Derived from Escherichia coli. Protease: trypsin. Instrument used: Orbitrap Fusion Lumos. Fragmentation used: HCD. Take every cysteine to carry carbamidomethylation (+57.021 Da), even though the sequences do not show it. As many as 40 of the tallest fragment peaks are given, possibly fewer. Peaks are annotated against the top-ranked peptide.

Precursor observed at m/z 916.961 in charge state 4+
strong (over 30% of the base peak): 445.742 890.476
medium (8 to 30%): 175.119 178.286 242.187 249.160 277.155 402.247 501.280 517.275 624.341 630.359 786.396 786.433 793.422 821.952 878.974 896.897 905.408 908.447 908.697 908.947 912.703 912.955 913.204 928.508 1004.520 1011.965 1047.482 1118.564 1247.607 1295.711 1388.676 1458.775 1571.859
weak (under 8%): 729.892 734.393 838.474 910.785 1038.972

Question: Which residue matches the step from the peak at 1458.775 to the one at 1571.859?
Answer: The gap comes to 113.084. The residue that fits is leucine or isoleucine (L/I), residue mass 113.084.

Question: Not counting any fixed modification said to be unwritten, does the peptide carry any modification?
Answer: Modifications to report: none.

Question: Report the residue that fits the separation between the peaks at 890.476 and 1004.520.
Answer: Gap 114.044: asparagine (N), residue mass 114.043.

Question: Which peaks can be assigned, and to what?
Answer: 175.119 (y_1) | 402.247 (y_3) | 517.275 (y_4) | 630.359 (y_5) | 793.422 (y_6) | 890.476 (y_7) | 445.742 (y_7++) | 1004.520 (y_8) | 1118.564 (y_9) | 1247.607 (y_10) | 905.408 (y_15++) | 1011.965 (y_17++) | 1047.482 (y_18++) | 277.155 (b_2) | 624.341 (b_5) | 838.474 (b_7) | 1295.711 (b_11) | 1458.775 (b_12) | 729.892 (b_12++) | 1571.859 (b_13) | 786.433 (b_13++) | 821.952 (b_14++) | 878.974 (b_15++) | 928.508 (b_16++) | 896.897 (y_15-NH3++) | 1038.972 (y_18-NH3++) | 249.160 (a_2) | 912.703 (precursor-NH3++++) | 242.187 (int(LK)) | 912.955 (precursor-NH3++++ isotope) | 913.204 (precursor-NH3++++ 2nd isotope)

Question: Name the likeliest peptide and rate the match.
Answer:
* YLSFLTLKPTMYIANVNEDGFENNPYLDQVR | very strong